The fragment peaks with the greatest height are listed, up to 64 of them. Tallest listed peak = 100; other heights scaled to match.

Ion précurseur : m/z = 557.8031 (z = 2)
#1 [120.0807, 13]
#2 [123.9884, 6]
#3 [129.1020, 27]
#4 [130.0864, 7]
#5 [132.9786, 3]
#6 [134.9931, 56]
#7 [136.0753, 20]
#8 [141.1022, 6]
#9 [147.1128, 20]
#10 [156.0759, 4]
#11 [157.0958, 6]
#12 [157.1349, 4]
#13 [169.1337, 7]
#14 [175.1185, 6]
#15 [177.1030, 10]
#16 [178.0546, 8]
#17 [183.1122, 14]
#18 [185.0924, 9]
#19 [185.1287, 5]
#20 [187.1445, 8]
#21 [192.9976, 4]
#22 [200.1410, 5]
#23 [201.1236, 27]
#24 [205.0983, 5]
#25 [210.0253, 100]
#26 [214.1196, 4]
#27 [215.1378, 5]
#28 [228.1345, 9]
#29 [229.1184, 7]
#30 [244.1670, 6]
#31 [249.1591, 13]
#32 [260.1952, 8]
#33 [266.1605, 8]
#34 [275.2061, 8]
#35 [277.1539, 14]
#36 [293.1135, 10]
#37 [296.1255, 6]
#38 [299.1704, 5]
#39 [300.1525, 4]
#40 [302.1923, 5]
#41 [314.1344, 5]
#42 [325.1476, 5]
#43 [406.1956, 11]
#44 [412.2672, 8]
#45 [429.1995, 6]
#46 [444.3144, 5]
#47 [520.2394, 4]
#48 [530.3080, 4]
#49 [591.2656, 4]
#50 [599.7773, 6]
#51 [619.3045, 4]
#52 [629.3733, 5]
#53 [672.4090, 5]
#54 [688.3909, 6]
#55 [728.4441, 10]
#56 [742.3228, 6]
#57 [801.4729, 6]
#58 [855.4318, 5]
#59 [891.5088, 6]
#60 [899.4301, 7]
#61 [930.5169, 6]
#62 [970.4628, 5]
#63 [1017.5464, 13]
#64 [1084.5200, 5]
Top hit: PSEIEDAIIK [0.99]
Chemical formula: C49H83N11O18
Theoretical neutral mass: 1113.5918 Da
Intensity explained: 21%
Cleavages seen: 8 of 9
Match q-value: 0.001
Precursor neutral mass: 1113.592 Da
Residues the ladder does not order: E5-D6
Peak identities: 147.1128 -> y1 +K, 260.1952 -> y2 +I, 444.3144 -> y4 +AI, 688.3909 -> y6 +ED, 801.4729 -> y7 +I, 930.5169 -> y8 +E, 1017.5464 -> y9 +S, 185.0924 -> b2 +PS, 314.1344 -> b3 +E, 742.3228 -> b7, 129.1020 -> y1-H2O, 130.0864 -> y1-NH3, 296.1255 -> b3-H2O, 157.0958 -> a2

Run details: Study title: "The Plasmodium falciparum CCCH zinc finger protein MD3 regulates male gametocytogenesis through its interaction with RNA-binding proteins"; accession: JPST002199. Conditions of this sample: organism: Plasmodium falciparum. Cleaved with trypsin. Peptides were fragmented with HCD.